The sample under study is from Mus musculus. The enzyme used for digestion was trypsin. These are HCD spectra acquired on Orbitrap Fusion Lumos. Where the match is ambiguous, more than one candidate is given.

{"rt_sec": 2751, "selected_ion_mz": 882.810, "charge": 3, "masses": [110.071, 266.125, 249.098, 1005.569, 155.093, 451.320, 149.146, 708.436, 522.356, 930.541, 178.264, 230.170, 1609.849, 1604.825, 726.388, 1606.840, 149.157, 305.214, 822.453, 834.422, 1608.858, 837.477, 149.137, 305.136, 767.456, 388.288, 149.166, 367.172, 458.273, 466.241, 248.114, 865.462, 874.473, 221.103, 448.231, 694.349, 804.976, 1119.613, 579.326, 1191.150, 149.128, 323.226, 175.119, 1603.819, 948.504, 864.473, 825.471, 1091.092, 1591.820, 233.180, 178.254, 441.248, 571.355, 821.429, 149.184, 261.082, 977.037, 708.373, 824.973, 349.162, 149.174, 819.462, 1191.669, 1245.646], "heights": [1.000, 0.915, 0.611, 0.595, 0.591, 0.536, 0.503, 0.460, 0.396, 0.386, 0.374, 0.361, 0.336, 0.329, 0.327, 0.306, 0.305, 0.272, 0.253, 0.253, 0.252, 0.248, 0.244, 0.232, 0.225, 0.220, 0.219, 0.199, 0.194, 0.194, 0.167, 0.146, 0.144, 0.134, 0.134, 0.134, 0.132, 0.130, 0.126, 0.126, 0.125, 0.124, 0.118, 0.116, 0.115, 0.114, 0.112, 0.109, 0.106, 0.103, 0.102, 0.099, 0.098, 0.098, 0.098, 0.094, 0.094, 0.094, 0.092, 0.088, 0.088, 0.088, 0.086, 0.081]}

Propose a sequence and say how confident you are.
HQTVLDNTEGK[+304.2071]NPAEWAK[+304.2071]
Estimated confidence: 99%

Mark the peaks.
110.071 = H immonium | 266.125 = b2 | 249.098 = b2-17 | 1005.569 = y6 | 451.320 = y1 | 708.436 = y3 | 522.356 = y2 | 305.214 = cleaved tag | 837.477 = y4 | 767.456 = y8-18^2+ | 367.172 = b3 | 466.241 = b4 | 248.114 = b2-18 | 448.231 = b4-18 | 694.349 = b6 | 804.976 = y9^2+ | 1119.613 = y7 | 579.326 = b5 | 1191.150 = y16^2+ | 1091.092 = y14^2+ | 821.429 = b12^2+ | 977.037 = y12^2+ | 349.162 = b3-18 | 819.462 = y4-18

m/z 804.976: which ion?
The ion observed at m/z 804.976 is y9^2+. It represents the last 9 residues (GKNPAEWAK), charge 2+.

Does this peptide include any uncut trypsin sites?
The count is 1, after K11.

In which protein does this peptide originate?
Serotransferrin (Tf, Q921I1), residues 555 to 572; the same sequence is also encoded elsewhere (other genes: 1).

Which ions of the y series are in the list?
y1, y2, y3, y4, y6, y7, y9, y12, y14 and y16.